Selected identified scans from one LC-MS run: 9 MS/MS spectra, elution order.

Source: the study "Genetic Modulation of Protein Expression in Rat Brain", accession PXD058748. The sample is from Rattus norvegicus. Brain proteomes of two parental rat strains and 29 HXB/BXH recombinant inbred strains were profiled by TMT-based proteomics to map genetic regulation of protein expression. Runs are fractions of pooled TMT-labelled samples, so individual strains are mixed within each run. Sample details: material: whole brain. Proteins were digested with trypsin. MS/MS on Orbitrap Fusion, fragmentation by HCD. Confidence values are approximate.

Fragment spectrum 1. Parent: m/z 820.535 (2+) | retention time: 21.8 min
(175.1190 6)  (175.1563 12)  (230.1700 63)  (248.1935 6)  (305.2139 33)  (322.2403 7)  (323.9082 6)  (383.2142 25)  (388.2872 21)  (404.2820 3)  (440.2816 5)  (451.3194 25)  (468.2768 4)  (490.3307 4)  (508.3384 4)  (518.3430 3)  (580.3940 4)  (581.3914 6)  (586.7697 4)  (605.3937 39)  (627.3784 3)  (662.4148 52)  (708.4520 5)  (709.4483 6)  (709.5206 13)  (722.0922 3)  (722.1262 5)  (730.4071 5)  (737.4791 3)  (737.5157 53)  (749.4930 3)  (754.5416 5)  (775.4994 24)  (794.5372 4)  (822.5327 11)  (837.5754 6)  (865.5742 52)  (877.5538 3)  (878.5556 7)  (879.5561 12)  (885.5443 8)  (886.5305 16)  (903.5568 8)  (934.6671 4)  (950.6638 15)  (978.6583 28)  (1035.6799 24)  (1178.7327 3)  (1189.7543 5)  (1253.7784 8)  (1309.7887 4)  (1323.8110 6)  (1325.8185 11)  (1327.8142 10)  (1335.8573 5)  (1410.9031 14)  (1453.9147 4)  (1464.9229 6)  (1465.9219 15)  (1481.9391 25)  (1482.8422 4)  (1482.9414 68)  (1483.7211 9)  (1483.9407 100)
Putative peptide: (+304.21)-K(+304.21)QLGPGK(+304.21) [0.99]
Cleavages seen: 6 of 6
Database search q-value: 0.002
Residues the ladder does not order: none
Peak annotations:
  451.3194 y1
  508.3384 y2
  605.3937 y3
  662.4148 y4
  775.4994 y5
  903.5568 y6
  737.5157 b1
  865.5742 b2
  978.6583 b3
  1035.6799 b4
  518.3430 b4(2+)
  1189.7543 b6
  490.3307 y2-H2O
  886.5305 y6-NH3
  709.5206 a1
  837.5754 a2
  950.6638 a3
  305.2139 cleaved tag

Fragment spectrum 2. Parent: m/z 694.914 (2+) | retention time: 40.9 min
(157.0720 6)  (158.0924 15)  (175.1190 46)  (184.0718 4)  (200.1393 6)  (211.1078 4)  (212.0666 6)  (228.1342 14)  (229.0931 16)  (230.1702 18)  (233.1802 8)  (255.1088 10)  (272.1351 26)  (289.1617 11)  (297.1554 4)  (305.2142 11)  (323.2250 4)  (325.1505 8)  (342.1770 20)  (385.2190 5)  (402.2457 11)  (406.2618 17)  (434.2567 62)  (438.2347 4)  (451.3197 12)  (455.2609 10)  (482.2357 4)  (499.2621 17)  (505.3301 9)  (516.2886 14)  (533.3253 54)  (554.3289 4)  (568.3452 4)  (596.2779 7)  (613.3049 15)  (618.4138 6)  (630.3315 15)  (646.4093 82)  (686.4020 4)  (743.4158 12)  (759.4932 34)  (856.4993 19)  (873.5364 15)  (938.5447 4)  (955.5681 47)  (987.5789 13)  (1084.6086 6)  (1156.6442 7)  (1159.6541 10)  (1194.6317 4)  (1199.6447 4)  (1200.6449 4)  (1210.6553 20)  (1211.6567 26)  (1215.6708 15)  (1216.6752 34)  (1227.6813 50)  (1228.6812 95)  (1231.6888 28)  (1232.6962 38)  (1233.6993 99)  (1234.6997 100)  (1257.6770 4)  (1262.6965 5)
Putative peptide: (+304.21)-EVLINNINR [0.99]
Cleavages seen: 8 of 8
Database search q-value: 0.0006
Source protein: Eukaryotic translation initiation factor 2 subunit 1 (Eif2s1, P68101)
Position in protein: 174-182
Residues the ladder does not order: none
Peak annotations:
  175.1190 y1
  289.1617 y2
  402.2457 y3
  516.2886 y4
  630.3315 y5
  743.4158 y6
  856.4993 y7
  955.5681 y8
  434.2567 b1
  533.3253 b2
  646.4093 b3
  759.4932 b4
  873.5364 b5
  987.5789 b6
  158.0924 y1-NH3
  272.1351 y2-NH3
  385.2190 y3-NH3
  499.2621 y4-NH3
  613.3049 y5-NH3
  938.5447 y8-NH3
  406.2618 a1
  505.3301 a2
  618.4138 a3
  686.4020 precursor-NH3(2+)
  200.1393 IN-CO internal
  228.1342 IN internal
  229.0931 NN internal
  342.1770 INN internal
  455.2609 LINN internal
  305.2142 cleaved tag

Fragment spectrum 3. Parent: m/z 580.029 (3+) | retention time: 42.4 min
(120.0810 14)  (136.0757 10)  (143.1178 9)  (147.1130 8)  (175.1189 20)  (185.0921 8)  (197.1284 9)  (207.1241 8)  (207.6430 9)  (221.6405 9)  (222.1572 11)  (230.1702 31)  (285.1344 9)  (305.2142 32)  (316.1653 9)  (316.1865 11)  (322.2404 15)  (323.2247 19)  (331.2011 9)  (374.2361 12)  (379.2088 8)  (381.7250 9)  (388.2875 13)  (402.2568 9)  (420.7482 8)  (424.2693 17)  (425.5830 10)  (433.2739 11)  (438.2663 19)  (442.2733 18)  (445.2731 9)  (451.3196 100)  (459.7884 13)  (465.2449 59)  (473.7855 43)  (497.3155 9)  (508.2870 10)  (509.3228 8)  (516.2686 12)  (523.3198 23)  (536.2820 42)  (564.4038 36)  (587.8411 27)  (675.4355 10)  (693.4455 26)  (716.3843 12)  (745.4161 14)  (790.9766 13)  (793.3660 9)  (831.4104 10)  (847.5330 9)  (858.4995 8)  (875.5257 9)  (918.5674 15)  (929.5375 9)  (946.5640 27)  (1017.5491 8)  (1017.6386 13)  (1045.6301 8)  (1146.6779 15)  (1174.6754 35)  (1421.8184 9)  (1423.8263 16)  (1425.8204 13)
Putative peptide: (+304.21)-RAETLAVEIK(+304.21) [0.99]
Cleavages seen: 7 of 9
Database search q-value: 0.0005
Source protein: Intraflagellar transport 74 homolog (Chlamydomonas) (Ift74, F7FIM8)
Position in protein: 135-144
Residues the ladder does not order: R1-E3
Peak annotations:
  451.3196 y1
  564.4038 y2
  693.4455 y3
  331.2011 b3(2+)
  381.7250 b4(2+)
  875.5257 b5
  438.2663 b5(2+)
  946.5640 b6
  473.7855 b6(2+)
  1045.6301 b7
  523.3198 b7(2+)
  1174.6754 b8
  587.8411 b8(2+)
  675.4355 y3-H2O
  745.4161 b4-NH3
  858.4995 b5-NH3
  929.5375 b6-NH3
  847.5330 a5
  918.5674 a6
  1017.6386 a7
  1146.6779 a8
  305.2142 cleaved tag

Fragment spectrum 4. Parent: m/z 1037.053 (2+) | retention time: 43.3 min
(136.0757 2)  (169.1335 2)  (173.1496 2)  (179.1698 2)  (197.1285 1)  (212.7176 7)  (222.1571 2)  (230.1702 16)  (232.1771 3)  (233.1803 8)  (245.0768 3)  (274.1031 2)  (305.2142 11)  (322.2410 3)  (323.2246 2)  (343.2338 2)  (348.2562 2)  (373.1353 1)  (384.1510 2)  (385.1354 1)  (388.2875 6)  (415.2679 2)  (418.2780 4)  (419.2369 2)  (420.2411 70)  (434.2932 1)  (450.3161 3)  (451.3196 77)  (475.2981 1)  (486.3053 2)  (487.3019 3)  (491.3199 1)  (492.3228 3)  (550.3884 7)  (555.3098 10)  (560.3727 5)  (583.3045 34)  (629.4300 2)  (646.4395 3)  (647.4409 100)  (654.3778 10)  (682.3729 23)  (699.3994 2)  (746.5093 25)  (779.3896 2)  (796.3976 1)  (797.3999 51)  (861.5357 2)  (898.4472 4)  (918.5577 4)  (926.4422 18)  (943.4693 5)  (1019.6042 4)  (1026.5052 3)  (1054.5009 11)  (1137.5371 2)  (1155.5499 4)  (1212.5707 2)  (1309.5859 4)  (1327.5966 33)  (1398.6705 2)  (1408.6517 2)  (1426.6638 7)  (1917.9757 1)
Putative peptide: (+304.21)-DYVDEQTGDVPVK(+304.21) [0.99]
Cleavages seen: 12 of 12
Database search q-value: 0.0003
Residues the ladder does not order: none
Peak annotations:
  451.3196 y1
  550.3884 y2
  647.4409 y3
  746.5093 y4
  861.5357 y5
  918.5577 y6
  1019.6042 y7
  420.2411 b1
  583.3045 b2
  682.3729 b3
  797.3999 b4
  926.4422 b5
  1054.5009 b6
  1155.5499 b7
  1212.5707 b8
  1327.5966 b9
  1426.6638 b10
  434.2932 y1-NH3
  629.4300 y3-H2O
  779.3896 b4-H2O
  1137.5371 b7-H2O
  1309.5859 b9-H2O
  1408.6517 b10-H2O
  555.3098 a2
  654.3778 a3
  898.4472 a5
  1026.5052 a6
  1398.6705 a10
  169.1335 VP-CO internal
  197.1285 VP internal
  245.0768 DE internal
  274.1031 TGD internal
  373.1353 DEQ internal
  136.0757 Y immonium
  305.2142 cleaved tag

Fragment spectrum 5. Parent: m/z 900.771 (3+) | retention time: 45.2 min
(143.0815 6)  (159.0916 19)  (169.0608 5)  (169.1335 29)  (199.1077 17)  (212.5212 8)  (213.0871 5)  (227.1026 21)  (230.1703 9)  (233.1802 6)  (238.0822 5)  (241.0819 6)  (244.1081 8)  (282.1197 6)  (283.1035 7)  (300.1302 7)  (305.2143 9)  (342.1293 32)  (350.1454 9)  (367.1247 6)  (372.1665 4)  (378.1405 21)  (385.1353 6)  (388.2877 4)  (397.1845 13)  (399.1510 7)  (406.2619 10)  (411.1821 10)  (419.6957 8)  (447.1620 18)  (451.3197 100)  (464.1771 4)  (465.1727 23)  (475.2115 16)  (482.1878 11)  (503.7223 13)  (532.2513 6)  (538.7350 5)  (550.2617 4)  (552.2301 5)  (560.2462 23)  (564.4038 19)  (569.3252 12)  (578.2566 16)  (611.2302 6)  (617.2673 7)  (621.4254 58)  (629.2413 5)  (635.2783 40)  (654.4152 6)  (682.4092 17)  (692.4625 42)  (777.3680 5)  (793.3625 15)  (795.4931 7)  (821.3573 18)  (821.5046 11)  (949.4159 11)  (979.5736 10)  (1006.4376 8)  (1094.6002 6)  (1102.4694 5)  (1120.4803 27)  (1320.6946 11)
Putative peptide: (+42.01)-M(+15.99)DHSLGWQGNPVPEDGTEAGIK(+304.21) [0.90]
Cleavages seen: 9 of 21
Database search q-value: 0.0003
Source protein: Septin 4 (Septin4, A0A096MJW0)
Position in protein: 1-22
Residues the ladder does not order: M1-G6, W7-V12, P13-E14, G16-T17
Peak annotations:
  451.3197 y1
  564.4038 y2
  621.4254 y3
  692.4625 y4
  821.5046 y5
  979.5736 y7
  1094.6002 y8
  1320.6946 y10
  350.1454 b6(2+)
  241.0819 b2-CH4SO
  378.1405 b3-CH4SO
  465.1727 b4-CH4SO
  578.2566 b5-CH4SO
  635.2783 b6-CH4SO
  821.3573 b7-CH4SO
  949.4159 b8-CH4SO
  1006.4376 b9-CH4SO
  1120.4803 b10-CH4SO
  300.1302 QGN internal
  342.1293 PED internal
  372.1665 GWQ internal
  397.1845 QGNP internal
  399.1510 PEDG internal
  629.2413 PEDGTE internal
  159.0916 W immonium
  305.2143 cleaved tag

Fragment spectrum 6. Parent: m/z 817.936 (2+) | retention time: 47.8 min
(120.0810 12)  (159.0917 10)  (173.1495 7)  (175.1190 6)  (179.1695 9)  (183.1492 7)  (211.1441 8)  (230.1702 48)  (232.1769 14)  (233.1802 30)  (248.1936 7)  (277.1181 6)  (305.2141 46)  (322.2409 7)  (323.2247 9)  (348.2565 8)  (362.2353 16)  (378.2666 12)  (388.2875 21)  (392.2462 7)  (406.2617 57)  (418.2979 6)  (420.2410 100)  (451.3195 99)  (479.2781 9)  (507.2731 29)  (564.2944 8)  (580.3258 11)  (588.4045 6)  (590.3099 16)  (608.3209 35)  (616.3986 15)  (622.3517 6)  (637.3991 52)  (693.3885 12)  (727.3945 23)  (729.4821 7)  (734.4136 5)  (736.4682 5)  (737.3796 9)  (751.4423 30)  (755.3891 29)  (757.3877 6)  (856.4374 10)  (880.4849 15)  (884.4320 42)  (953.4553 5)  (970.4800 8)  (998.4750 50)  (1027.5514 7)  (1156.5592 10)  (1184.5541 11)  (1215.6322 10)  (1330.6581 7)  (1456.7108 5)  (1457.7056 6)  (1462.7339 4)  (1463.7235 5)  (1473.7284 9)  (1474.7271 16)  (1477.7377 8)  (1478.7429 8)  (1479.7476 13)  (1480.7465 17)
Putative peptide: (+304.21)-DSTFENWK(+304.21) [0.99]
Cleavages seen: 7 of 7
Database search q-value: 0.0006
Residues the ladder does not order: none
Peak annotations:
  451.3195 y1
  637.3991 y2
  751.4423 y3
  880.4849 y4
  1027.5514 y5
  1215.6322 y7
  420.2410 b1
  507.2731 b2
  608.3209 b3
  755.3891 b4
  884.4320 b5
  998.4750 b6
  1184.5541 b7
  734.4136 y3-NH3
  590.3099 b3-H2O
  737.3796 b4-H2O
  392.2462 a1
  479.2781 a2
  580.3258 a3
  727.3945 a4
  856.4374 a5
  970.4800 a6
  1156.5592 a7
  277.1181 FE internal
  120.0810 F immonium
  159.0917 W immonium
  305.2141 cleaved tag

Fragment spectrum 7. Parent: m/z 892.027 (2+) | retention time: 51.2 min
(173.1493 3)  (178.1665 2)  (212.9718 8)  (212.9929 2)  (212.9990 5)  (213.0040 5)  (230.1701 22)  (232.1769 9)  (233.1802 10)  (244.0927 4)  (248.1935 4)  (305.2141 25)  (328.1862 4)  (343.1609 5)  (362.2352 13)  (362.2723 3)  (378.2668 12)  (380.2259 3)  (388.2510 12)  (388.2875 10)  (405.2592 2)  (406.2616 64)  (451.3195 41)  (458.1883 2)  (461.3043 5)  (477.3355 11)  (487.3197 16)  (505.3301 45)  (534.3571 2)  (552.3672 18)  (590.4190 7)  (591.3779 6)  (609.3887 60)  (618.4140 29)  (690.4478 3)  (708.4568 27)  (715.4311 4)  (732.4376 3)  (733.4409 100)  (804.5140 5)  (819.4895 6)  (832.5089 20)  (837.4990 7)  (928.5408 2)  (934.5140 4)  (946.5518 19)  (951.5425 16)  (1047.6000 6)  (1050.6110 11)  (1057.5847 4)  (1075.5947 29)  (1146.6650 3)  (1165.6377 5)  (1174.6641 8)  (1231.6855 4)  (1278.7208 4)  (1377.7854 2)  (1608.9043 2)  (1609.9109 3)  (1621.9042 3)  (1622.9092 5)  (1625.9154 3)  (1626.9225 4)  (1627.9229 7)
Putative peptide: (+304.21)-TVLDVNEVGTK(+304.21) [0.99]
Cleavages seen: 10 of 10
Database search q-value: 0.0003
Source protein: Serpin family A member 4 (Serpina4, A0ABK0LIE8)
Position in protein: 393-403
Residues the ladder does not order: none
Peak annotations:
  451.3195 y1
  552.3672 y2
  609.3887 y3
  708.4568 y4
  837.4990 y5
  951.5425 y6
  1050.6110 y7
  1165.6377 y8
  1278.7208 y9
  1377.7854 y10
  406.2616 b1
  505.3301 b2
  618.4140 b3
  733.4409 b4
  832.5089 b5
  946.5518 b6
  1075.5947 b7
  1174.6641 b8
  1231.6855 b9
  534.3571 y2-H2O
  591.3779 y3-H2O
  690.4478 y4-H2O
  819.4895 y5-H2O
  934.5140 y6-NH3
  487.3197 b2-H2O
  715.4311 b4-H2O
  928.5408 b6-H2O
  1057.5847 b7-H2O
  378.2668 a1
  477.3355 a2
  590.4190 a3
  804.5140 a5
  1047.6000 a7
  1146.6650 a8
  244.0927 NE internal
  328.1862 VLD internal
  343.1609 VNE internal
  458.1883 DVNE internal
  305.2141 cleaved tag

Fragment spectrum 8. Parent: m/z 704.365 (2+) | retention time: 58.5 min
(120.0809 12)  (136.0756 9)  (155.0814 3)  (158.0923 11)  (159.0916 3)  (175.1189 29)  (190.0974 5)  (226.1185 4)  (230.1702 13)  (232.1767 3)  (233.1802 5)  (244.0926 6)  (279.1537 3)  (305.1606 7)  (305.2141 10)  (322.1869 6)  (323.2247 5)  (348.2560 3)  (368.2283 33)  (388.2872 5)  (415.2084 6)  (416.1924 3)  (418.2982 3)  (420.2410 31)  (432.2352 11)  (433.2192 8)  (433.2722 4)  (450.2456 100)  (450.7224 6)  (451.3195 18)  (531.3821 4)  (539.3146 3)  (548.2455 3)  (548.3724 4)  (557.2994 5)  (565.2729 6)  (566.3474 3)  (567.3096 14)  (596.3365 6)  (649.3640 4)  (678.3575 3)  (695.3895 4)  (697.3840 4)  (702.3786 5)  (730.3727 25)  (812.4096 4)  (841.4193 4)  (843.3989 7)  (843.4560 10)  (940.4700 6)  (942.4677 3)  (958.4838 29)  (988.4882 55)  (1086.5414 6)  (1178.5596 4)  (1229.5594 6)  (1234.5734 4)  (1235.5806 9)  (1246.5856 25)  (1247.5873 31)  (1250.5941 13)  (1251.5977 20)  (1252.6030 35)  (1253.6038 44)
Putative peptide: (+304.21)-DFYLDQFR [0.99]
Cleavages seen: 7 of 7
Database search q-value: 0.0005
Source protein: Glutamate receptor ionotropic, NMDA 2B (Grin2b, Q00960)
Position in protein: 1131-1138
Residues the ladder does not order: none
Peak annotations:
  175.1189 y1
  322.1869 y2
  450.2456 y3
  565.2729 y4
  678.3575 y5
  841.4193 y6
  988.4882 y7
  420.2410 b1
  567.3096 b2
  730.3727 b3
  843.4560 b4
  958.4838 b5
  1086.5414 b6
  158.0923 y1-NH3
  305.1606 y2-NH3
  432.2352 y3-H2O
  433.2192 y3-NH3
  548.2455 y4-NH3
  940.4700 b5-H2O
  539.3146 a2
  702.3786 a3
  244.0926 DQ internal
  120.0809 F immonium
  136.0756 Y immonium
  305.2141 cleaved tag

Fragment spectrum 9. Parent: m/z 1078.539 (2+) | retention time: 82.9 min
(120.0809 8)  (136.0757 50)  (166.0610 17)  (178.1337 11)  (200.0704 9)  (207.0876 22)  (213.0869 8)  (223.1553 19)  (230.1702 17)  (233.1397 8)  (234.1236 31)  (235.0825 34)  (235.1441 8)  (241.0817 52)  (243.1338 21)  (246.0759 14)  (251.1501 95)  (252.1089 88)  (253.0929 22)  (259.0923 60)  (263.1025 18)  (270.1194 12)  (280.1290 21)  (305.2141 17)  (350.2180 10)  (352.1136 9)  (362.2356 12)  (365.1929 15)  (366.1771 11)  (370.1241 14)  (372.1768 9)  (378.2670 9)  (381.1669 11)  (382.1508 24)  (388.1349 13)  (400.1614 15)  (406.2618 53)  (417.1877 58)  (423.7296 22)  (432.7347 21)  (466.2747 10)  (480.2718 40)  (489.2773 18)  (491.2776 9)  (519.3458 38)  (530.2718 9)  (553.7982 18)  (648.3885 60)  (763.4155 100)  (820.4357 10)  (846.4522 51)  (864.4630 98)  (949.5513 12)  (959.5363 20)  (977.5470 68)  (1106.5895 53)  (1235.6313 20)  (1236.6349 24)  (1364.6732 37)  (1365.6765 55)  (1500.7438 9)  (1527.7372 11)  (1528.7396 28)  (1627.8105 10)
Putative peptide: (+304.21)-TLEDTLEEEYVLHNF [0.99]
Cleavages seen: 13 of 14
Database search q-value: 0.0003
Residues the ladder does not order: N14-F15
Peak annotations:
  280.1290 y2
  417.1877 y3
  530.2718 y4
  406.2618 b1
  519.3458 b2
  648.3885 b3
  763.4155 b4
  864.4630 b5
  977.5470 b6
  1106.5895 b7
  1235.6313 b8
  1364.6732 b9
  1527.7372 b10
  263.1025 y2-NH3
  400.1614 y3-NH3
  846.4522 b5-H2O
  959.5363 b6-H2O
  378.2670 a1
  949.5513 a6
  223.1553 LH-CO internal
  241.0817 EE-H2O internal
  243.1338 LE internal
  251.1501 LH internal
  252.1089 HN internal
  259.0923 EE internal
  350.2180 VLH internal
  365.1929 LHN internal
  370.1241 EEE-H2O internal
  372.1768 LEE internal
  388.1349 EEE internal
  120.0809 F immonium
  136.0757 Y immonium
  305.2141 cleaved tag
  1236.6349 b8 13C
  1365.6765 b9 13C